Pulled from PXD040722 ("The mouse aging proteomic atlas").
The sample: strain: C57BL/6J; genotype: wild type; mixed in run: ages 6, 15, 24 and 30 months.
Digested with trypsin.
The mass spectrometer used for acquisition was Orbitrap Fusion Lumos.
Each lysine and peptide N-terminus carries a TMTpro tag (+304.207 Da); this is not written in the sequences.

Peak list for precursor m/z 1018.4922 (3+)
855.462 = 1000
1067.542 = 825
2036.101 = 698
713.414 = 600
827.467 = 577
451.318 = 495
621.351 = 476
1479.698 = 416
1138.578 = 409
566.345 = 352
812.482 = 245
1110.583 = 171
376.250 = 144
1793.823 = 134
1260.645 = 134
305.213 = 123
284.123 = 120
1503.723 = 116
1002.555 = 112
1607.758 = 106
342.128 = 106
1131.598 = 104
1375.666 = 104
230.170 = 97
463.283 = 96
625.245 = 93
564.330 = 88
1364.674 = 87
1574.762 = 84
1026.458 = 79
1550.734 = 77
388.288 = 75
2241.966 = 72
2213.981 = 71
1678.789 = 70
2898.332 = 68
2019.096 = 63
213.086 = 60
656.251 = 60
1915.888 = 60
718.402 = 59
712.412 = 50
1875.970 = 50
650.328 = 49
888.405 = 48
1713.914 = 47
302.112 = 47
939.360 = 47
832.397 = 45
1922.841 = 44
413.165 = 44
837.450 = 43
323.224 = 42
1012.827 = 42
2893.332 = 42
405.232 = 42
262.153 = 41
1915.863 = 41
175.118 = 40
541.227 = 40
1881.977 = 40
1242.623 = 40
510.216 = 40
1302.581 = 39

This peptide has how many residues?
The peptide is 23 residues long.

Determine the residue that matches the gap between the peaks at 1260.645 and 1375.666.
Observed 115.021, residue mass 115.027, matched to aspartate (D).

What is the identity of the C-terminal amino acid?
Lysine (K)

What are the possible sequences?
ASTGPHPDAPEDAGADEEW[Trp->Kynurenin]VFDK (prob. 90%)

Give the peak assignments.
int(PD): 213.09
int(PDA): 284.12
intact tag: 305.21
int(PED): 342.13
b1: 376.25
int(DAPE): 413.17
y1: 451.32
b2: 463.28
int(PDAPE): 510.22
int(PEDAGA): 541.23
b3: 564.33
y2: 566.35
b4: 621.35
int(PDAPED): 625.25
y3: 713.41
b5: 718.40
y4: 812.48
a6: 827.47
b6-H2O: 837.45
b6: 855.46
b16-H2O++: 888.41
y5: 1002.56
b18++: 1026.46
b8: 1067.54
a9: 1110.58
y6: 1131.60
b9: 1138.58
y7-H2O: 1242.62
y7: 1260.65
b11: 1364.67
y8: 1375.67
b12: 1479.70
y10: 1503.72
b13: 1550.73
y11: 1574.76
b14: 1607.76
b15: 1678.79
b16: 1793.82
y14: 1915.89
a19: 2213.98
b19: 2241.97

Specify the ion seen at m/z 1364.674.
That's b11 at m/z 1364.674, in other words the first 11 residues (ASTGPHPDAPE), charge 1+.

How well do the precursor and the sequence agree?
The deviation from the calculated m/z of 1018.4922 is 0.0 ppm.

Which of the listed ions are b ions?
b1, b2, b3, b4, b5, b6, b8, b9, b11, b12, b13, b14, b15, b16, b18 and b19.

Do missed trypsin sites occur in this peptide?
No, none.